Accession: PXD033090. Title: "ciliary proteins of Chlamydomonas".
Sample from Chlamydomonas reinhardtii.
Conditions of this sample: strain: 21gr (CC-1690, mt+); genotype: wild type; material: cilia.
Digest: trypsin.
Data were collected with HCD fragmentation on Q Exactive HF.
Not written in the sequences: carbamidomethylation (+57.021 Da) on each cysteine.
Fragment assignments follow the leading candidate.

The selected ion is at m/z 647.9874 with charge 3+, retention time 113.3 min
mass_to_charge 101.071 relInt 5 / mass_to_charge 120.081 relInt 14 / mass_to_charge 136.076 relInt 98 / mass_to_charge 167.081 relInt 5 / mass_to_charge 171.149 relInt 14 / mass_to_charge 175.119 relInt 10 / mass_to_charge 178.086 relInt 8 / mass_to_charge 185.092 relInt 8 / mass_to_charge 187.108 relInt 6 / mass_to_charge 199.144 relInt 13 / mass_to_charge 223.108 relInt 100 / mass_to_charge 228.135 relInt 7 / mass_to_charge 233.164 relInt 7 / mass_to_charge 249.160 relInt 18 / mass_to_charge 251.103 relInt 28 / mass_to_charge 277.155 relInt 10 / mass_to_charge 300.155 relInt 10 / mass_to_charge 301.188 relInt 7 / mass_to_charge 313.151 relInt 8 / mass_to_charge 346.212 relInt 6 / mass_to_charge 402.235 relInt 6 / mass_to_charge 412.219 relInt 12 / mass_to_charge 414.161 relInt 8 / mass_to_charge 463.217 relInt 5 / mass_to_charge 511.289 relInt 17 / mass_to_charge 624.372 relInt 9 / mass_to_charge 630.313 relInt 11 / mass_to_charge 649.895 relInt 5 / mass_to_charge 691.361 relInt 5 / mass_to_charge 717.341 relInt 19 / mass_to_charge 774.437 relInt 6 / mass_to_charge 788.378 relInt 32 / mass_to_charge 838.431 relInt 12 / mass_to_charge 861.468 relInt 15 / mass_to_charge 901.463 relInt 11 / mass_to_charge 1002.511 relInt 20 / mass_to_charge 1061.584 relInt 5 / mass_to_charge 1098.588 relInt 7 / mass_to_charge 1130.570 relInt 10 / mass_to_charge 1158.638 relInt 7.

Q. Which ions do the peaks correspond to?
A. y1 at 175.119, y5 at 630.313, y6 at 717.341, y7 at 788.378, y8 at 901.463, y9 at 1002.511, y10 at 1130.570, b2 at 251.103, b3 at 414.161, a2 at 223.108, internal-VQ at 228.135, internal-YL-28 at 249.160, internal-YL at 277.155, internal-LAD at 300.155, internal-YLAD at 463.217, imm. Q at 101.071, imm. F at 120.081, imm. Y at 136.076

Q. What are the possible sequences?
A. SYYLADVQTIASGFNHR
Confidence: 0.99
Apparently also in the isolation window: VVFLFSDTQIK/2 at m/z 648.87, with b2 at 199.144, b3 at 346.212, y6 at 691.361, y7 at 838.431, y9 at 1098.588